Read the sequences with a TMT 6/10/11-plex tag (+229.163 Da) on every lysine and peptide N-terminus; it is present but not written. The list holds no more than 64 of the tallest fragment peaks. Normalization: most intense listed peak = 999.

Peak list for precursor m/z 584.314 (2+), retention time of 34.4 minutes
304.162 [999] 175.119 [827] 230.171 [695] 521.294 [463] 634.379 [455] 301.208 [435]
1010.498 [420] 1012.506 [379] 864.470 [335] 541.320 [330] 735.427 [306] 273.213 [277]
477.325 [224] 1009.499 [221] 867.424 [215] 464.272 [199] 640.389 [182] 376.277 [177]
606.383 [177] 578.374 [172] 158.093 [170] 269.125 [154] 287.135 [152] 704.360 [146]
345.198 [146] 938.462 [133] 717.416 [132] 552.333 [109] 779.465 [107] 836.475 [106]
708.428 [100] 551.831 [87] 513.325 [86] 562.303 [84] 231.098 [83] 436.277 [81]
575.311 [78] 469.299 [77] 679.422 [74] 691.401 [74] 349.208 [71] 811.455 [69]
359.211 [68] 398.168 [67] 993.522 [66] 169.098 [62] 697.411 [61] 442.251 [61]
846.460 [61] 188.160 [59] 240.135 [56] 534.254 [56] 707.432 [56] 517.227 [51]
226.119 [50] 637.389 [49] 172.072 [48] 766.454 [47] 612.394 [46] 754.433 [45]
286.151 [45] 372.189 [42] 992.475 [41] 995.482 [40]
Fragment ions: 158.093 -> y1-NH3; 175.119 -> y1; 230.171 -> whole tag; 231.098 -> int(TE); 273.213 -> a1; 286.151 -> y2-H2O; 287.135 -> y2-NH3; 301.208 -> b1; 304.162 -> y2; 436.277 -> a2; 464.272 -> b2; 517.227 -> y4-NH3; 521.294 -> b3; 534.254 -> y4; 575.311 -> precursor-H2O²⁺; 606.383 -> a4; 634.379 -> b4; 704.360 -> y6; 707.432 -> a5; 717.416 -> b5-H2O; 735.427 -> b5; 836.475 -> a6; 846.460 -> b6-H2O; 864.470 -> b6; 867.424 -> y7
Leading candidate: AYGLTEER
Estimated probability: 99%
Explained intensity: 60% | Backbone bonds with an ion: 7 of 7 | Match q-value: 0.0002 | Measured neutral mass: 1166.613 Da

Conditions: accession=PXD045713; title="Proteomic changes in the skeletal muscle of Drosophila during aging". The sample comes from Drosophila melanogaster. Proteins were cut into peptides with trypsin. Instrument: Orbitrap Fusion; fragmentation: HCD.